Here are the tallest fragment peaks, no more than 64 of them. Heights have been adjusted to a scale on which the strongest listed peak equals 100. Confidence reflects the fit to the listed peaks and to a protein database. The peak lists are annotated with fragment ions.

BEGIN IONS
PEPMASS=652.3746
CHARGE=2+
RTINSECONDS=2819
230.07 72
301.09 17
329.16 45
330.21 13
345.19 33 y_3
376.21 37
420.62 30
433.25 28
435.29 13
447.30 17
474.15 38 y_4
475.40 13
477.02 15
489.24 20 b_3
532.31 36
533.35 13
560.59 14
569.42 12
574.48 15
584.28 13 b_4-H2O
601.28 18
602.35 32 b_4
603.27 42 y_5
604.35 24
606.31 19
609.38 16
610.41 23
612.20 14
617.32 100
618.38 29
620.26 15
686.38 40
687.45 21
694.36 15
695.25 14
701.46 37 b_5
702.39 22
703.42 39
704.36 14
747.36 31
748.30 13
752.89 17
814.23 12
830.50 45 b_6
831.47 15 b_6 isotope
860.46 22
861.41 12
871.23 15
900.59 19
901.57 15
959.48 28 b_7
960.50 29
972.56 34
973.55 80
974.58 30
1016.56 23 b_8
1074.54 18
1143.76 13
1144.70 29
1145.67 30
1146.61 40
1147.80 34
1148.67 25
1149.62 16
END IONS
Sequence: (tmt)-GTTLVEEGLR, strong, 90%
Molecular formula: C53[13C]4H99N14[15N]O19; Calculated mass: 1302.7346 Da; Mass error: +0.0 ppm; Matched intensity: 20%; Cleavages seen: 6 of 9; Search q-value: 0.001; Measured neutral mass: 1302.735 Da

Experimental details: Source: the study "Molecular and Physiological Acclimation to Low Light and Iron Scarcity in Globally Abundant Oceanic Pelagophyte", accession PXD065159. Source species: Pelagomonas calceolata. Digest: trypsin. Instrument = LTQ Orbitrap Velos; fragmentation = CID. Fragment tolerance: 0.5 m/z.